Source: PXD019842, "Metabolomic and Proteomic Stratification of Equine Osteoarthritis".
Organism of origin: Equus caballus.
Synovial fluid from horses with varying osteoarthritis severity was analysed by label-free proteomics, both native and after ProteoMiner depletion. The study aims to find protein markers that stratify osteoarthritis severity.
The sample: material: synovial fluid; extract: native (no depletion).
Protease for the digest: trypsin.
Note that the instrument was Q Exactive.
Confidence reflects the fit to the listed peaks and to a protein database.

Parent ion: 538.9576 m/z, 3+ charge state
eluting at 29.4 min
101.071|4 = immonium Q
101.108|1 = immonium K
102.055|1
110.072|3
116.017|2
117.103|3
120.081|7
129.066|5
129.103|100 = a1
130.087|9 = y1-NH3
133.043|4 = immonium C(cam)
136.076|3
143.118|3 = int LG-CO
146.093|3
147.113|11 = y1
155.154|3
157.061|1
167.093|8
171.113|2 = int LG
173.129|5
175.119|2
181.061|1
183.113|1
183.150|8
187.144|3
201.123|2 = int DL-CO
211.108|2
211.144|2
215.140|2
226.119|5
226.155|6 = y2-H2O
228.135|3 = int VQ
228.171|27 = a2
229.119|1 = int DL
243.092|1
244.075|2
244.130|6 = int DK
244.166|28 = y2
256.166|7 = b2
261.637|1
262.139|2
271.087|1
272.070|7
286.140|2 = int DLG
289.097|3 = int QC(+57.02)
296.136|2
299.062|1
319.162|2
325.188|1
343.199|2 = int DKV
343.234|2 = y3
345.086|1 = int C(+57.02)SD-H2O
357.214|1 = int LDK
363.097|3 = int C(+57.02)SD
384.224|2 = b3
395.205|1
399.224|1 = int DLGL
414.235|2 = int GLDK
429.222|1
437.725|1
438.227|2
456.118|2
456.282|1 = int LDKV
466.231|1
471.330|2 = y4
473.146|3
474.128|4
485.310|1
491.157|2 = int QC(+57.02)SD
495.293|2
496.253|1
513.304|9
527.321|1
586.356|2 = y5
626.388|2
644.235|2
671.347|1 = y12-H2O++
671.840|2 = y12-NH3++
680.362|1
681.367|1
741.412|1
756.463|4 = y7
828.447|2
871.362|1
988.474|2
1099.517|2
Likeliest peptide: (+57.02)-VVQC(+57.02)SDLGLDKVPK
Assignment confidence: 0.70
Other contenders: none of these, probability 0.30
Measured neutral mass: 1613.851 Da